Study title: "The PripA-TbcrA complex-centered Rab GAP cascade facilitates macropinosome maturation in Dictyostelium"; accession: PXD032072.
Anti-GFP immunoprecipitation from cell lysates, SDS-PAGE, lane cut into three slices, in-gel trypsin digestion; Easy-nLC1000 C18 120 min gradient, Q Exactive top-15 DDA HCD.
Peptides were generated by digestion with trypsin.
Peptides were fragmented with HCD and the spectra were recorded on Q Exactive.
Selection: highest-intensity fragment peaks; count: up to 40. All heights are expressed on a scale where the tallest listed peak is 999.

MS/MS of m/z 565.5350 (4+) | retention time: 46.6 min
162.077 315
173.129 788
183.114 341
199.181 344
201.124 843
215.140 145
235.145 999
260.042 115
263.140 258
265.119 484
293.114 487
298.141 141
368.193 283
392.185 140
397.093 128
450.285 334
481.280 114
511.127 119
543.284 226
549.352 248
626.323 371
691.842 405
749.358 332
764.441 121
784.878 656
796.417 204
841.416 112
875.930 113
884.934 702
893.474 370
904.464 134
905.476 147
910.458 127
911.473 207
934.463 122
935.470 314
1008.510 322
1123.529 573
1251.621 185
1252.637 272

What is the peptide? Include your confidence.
{"VYEVSLADMKDDESQVFRK": "99%"}

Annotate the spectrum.
173.129 is int. SL-CO, 183.114 is int. SL-H2O, 201.124 is int. SL, 235.145 is a2, 263.140 is b2, 265.119 is int. YE-CO, 293.114 is int. YE, 392.185 is b3, 450.285 is y3, 549.352 is y4, 626.323 is y10^2, 691.842 is y11^2, 749.358 is y12^2, 764.441 is y6, 784.878 is y13^2, 841.416 is y14^2, 875.930 is y15-H2O^2, 884.934 is y15^2, 893.474 is y7, 934.463 is y16^2, 1008.510 is y8, 1123.529 is y9, 1251.621 is y10

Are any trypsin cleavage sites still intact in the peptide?
Yes; the enzyme missed 2, after K10 and R18.

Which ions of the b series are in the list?
b2 and b3.

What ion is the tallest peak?
What appears at m/z 235.145 is a2, namely the first 2 residues (VY), charge 1+, minus CO.